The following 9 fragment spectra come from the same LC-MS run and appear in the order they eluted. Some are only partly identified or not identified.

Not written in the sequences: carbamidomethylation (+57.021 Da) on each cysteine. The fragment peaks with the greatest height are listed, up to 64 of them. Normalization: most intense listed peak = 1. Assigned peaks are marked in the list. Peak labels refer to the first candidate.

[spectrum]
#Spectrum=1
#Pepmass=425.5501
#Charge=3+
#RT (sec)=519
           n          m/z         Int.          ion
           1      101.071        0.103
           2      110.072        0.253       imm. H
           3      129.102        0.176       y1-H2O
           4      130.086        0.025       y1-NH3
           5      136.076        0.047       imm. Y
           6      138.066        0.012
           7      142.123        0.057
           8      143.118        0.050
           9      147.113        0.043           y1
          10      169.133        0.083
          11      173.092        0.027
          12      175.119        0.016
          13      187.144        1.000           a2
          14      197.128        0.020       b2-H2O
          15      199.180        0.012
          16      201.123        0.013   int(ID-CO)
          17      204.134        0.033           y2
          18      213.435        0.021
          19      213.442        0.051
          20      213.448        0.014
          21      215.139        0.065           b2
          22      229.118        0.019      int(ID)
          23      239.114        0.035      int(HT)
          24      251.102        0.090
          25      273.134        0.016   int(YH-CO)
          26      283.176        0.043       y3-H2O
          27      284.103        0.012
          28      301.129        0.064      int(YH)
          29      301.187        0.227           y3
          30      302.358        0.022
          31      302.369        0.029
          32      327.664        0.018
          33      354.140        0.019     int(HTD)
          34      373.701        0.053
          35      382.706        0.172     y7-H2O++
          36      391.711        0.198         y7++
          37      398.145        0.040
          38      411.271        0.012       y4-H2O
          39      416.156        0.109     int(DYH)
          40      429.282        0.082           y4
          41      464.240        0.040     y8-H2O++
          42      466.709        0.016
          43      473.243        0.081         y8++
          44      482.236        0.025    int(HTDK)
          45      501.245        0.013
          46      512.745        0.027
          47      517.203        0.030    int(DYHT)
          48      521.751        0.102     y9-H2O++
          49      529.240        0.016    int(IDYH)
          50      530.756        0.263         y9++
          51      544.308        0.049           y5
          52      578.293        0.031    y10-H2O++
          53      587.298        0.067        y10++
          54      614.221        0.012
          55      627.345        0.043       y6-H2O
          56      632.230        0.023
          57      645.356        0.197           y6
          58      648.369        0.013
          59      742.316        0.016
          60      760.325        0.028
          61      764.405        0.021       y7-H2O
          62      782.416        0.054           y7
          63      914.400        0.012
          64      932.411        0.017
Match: TIDYHTDKPGK
Posterior probability: 99%
Alternative assignments: -
Calculated mass: 1273.6303 Da | Explained intensity: 81% | Bond coverage: 10 of 10

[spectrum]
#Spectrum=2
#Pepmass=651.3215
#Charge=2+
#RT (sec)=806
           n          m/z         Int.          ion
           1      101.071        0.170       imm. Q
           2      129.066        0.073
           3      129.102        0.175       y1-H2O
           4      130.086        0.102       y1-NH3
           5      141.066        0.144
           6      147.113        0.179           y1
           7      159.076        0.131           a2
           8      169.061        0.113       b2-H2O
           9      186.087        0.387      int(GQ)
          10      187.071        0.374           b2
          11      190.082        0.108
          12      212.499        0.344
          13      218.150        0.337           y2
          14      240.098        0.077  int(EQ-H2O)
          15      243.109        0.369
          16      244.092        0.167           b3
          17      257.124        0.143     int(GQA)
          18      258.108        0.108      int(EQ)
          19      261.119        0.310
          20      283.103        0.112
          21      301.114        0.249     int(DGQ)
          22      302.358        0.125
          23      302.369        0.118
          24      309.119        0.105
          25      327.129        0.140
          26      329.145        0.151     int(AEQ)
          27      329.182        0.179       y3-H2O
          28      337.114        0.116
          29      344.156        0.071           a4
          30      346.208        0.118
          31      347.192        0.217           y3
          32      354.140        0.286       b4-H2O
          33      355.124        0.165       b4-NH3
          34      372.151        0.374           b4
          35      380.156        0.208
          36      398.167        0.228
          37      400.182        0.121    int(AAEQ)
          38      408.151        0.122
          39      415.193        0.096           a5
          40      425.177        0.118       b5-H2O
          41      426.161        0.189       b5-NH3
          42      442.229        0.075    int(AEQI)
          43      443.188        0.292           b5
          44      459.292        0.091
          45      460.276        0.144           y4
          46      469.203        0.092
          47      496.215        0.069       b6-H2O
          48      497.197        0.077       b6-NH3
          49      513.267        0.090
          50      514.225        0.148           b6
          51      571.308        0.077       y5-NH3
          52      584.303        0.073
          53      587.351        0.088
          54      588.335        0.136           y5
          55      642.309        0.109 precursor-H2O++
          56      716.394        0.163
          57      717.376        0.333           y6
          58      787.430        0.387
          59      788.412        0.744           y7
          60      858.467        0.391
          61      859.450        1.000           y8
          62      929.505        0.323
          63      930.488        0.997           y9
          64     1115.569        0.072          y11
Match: ADGQAAAEQIQ(+0.98)AK
Posterior probability: 85%
Alternative assignments: ADGQAAAEQ(+0.98)IQAK - 10%
Localization is not certain.
Calculated mass: 1300.6259 Da | Explained intensity: 67% | Bond coverage: 11 of 12

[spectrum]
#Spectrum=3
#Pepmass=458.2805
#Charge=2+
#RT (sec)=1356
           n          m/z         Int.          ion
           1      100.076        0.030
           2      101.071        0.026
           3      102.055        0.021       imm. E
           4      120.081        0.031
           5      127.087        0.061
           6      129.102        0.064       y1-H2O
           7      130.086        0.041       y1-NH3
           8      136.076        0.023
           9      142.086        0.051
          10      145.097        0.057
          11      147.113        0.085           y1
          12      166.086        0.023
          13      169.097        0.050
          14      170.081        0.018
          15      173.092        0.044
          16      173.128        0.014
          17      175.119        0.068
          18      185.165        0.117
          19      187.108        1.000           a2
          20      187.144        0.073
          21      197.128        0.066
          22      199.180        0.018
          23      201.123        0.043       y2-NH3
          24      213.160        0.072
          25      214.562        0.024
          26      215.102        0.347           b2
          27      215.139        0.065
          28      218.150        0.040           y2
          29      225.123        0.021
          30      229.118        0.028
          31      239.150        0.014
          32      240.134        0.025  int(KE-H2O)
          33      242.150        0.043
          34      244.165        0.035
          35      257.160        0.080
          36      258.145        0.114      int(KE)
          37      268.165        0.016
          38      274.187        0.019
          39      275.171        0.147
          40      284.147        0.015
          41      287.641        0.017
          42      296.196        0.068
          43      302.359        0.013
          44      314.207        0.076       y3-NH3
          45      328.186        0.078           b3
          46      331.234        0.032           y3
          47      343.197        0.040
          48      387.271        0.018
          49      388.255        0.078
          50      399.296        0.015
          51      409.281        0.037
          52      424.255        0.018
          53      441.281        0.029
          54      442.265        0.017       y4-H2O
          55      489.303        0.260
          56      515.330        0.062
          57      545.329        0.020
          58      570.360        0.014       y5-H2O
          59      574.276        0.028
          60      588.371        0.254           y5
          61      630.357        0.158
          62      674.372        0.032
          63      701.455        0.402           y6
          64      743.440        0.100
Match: AE(+14.02)IKELAK
Posterior probability: 85%
Alternative assignments: other - 15%
Calculated mass: 914.5437 Da | Explained intensity: 53% | Bond coverage: 5 of 7 | Protein match: DNA polymerase III subunit gamma/tau (dnaX, A0AAP3MBR0)

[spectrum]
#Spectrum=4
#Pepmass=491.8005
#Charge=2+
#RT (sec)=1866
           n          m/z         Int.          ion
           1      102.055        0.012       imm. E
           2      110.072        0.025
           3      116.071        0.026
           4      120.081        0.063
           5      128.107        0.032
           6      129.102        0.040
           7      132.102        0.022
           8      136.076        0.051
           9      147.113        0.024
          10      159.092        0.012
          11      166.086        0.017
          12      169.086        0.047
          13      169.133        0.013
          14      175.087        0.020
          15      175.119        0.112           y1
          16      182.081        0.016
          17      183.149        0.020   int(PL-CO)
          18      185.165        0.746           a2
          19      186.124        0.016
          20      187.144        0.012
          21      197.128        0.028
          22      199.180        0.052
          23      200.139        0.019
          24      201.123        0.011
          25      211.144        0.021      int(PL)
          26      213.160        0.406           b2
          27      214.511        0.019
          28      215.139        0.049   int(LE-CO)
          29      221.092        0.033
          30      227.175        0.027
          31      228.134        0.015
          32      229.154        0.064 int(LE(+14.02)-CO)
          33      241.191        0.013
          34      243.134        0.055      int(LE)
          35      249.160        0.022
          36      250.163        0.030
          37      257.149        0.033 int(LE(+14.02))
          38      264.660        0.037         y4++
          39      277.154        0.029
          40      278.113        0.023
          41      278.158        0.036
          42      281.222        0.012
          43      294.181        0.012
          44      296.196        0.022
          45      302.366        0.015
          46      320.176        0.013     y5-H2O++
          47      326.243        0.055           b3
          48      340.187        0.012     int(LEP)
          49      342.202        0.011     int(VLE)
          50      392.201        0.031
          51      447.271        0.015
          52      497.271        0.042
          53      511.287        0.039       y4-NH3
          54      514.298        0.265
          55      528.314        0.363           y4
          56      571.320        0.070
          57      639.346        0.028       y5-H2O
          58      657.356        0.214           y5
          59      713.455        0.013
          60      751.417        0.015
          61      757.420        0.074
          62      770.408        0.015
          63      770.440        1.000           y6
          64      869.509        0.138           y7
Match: IVLEPLE(+14.02)R
Posterior probability: 80%
Alternative assignments: other - 20%

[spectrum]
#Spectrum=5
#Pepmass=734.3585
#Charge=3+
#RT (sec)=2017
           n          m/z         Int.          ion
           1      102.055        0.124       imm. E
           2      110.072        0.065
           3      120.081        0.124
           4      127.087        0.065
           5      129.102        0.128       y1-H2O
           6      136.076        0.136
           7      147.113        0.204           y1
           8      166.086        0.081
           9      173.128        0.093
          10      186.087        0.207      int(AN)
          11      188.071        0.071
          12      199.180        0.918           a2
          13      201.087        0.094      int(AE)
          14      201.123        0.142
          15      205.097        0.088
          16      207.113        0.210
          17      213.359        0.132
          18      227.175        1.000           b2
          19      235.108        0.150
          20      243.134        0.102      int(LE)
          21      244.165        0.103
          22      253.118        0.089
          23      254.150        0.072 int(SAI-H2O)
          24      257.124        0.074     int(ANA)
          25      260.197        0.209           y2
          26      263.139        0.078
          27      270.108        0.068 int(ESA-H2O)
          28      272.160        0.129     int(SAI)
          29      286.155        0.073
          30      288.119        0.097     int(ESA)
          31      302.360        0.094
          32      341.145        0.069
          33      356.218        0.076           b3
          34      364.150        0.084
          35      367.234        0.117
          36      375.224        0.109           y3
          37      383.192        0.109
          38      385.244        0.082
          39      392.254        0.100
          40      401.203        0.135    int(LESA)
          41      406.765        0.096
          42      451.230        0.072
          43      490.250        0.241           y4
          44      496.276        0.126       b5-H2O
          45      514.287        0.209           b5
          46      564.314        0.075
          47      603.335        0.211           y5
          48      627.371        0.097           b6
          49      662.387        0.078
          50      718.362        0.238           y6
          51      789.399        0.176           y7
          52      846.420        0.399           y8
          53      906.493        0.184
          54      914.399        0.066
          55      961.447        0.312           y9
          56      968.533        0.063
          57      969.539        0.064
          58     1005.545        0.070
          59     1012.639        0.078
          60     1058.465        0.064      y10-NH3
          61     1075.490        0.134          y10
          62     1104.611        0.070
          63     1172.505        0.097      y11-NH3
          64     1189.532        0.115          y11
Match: LLESAIANAENNN(+0.98)GADIDDLK
Posterior probability: 99%
Alternative assignments: -
Calculated mass: 2200.0495 Da | Explained intensity: 65% | Bond coverage: 15 of 20 | Protein match: Large ribosomal subunit protein uL22 (rplV, Q5ZYN8)

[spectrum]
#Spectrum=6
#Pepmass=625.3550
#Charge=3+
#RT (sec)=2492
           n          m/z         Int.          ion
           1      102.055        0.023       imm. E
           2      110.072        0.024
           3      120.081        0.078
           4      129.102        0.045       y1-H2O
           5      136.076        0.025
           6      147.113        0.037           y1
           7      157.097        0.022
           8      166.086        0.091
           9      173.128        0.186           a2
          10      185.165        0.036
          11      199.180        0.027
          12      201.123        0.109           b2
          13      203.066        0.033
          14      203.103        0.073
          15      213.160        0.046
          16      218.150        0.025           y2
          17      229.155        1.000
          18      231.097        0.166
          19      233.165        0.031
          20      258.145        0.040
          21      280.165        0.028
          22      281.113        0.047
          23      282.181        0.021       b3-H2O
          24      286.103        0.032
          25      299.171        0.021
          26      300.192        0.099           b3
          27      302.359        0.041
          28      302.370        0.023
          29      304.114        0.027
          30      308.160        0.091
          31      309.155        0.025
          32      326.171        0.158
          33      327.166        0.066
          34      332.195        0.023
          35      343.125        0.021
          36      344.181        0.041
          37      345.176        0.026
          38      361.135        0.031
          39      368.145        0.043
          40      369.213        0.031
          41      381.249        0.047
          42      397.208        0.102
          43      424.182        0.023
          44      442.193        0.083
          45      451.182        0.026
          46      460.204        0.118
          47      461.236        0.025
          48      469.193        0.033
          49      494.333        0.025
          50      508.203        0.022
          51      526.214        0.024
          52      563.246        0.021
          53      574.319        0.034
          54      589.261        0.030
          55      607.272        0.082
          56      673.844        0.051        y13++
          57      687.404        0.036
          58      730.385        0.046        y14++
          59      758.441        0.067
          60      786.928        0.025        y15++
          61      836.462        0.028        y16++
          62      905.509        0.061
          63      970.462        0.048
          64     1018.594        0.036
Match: SIVLIGEDADKIESALAK isolated at M+2
Posterior probability: 80%
Alternative assignments: other - 20%

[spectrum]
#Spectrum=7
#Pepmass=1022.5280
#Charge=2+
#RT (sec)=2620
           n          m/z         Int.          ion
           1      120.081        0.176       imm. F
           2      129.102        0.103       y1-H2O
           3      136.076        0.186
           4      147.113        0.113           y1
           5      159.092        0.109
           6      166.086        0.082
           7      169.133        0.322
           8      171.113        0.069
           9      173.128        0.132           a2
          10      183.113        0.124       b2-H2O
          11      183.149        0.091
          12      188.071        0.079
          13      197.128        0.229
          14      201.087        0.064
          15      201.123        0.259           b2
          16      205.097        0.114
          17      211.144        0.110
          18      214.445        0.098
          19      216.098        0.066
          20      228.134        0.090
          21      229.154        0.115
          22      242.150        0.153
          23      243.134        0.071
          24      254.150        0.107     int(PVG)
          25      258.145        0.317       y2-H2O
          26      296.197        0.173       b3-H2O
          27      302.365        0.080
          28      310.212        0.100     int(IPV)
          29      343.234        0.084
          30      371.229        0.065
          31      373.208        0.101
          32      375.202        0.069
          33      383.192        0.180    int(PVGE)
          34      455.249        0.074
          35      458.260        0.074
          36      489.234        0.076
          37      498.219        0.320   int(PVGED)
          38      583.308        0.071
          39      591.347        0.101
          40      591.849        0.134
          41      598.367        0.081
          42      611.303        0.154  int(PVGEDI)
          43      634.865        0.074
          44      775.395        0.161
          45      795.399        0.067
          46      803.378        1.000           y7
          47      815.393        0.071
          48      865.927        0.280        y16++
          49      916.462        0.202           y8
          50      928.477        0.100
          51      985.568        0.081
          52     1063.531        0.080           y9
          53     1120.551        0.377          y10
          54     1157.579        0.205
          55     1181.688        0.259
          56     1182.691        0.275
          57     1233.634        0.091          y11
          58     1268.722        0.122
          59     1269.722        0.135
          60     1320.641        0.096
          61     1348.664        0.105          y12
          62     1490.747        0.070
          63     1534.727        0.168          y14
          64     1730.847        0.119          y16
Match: VTIPVGEDIGFLPGTEE(+14.02)EK
Posterior probability: 40%
Alternative assignments: VTIPVGEDIGFLPGTE(+14.02)EEK - 40%; other - 20%
Localization is not certain.

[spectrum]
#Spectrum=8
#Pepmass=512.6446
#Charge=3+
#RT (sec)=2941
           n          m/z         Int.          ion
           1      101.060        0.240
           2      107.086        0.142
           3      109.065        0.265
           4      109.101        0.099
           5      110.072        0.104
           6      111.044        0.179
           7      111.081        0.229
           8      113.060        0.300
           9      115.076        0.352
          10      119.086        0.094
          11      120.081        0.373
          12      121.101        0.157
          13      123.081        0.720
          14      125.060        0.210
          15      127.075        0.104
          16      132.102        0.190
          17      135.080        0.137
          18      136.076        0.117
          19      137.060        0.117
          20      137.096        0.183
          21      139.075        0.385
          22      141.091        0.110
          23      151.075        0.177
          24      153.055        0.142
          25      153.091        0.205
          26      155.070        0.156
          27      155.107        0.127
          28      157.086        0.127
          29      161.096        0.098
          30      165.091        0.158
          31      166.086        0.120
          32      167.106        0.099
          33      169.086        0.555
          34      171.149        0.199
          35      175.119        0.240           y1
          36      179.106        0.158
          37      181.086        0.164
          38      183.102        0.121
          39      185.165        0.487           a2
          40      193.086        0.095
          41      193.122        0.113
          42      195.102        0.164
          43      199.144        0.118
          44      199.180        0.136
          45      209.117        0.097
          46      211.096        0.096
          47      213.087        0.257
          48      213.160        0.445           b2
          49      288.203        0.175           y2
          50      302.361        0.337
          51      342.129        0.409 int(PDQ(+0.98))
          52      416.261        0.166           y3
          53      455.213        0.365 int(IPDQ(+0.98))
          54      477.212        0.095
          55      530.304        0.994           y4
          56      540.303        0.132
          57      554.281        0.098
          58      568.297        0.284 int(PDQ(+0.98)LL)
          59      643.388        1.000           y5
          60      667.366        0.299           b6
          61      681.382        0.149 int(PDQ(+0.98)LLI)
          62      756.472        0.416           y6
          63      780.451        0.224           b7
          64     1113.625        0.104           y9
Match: LVIPDQ(+0.98)LLINQLR
Posterior probability: 95%
Alternative assignments: -
Calculated mass: 1534.9083 Da | Explained intensity: 39% | Bond coverage: 9 of 12 | Protein match: Adenosine monophosphate-protein hydrolase SidD (sidD, Q5ZSQ2)

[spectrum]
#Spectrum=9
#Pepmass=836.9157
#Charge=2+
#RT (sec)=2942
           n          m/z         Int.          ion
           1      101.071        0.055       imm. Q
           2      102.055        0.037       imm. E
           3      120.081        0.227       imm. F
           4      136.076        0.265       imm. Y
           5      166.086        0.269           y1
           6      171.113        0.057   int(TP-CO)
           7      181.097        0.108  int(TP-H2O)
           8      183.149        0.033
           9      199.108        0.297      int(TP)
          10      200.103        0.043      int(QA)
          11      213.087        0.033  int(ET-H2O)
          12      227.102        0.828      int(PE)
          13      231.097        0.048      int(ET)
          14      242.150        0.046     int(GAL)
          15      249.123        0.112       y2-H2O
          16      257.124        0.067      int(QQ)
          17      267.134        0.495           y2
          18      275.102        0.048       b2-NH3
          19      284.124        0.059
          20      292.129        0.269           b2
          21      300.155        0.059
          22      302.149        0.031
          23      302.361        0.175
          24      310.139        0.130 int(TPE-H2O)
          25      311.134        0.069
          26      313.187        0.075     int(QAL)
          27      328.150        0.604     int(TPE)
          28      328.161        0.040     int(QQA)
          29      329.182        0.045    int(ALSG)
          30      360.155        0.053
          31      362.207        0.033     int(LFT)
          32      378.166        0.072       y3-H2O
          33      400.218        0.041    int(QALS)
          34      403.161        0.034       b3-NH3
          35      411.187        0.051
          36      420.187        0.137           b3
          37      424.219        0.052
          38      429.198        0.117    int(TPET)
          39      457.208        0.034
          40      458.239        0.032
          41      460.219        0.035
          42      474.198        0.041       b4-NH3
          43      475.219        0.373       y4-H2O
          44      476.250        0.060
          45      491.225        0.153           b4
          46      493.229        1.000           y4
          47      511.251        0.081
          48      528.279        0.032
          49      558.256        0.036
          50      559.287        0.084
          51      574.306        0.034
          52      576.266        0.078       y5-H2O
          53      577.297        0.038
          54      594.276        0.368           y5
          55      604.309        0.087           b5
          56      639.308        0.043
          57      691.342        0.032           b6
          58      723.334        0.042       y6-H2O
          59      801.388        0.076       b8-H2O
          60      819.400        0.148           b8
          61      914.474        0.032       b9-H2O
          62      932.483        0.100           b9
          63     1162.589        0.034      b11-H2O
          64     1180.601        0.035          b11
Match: YQQALSGALFTPETF
Posterior probability: 99%
Alternative assignments: -
Calculated mass: 1671.8144 Da | Explained intensity: 87% | Bond coverage: 11 of 14

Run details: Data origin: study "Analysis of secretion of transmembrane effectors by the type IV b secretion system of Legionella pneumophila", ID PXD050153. Sample origin: Legionella pneumophila. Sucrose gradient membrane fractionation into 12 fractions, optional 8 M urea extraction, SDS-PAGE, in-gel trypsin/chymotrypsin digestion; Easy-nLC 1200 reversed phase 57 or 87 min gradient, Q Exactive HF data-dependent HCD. Digestion: trypsin. Fragmented by HCD.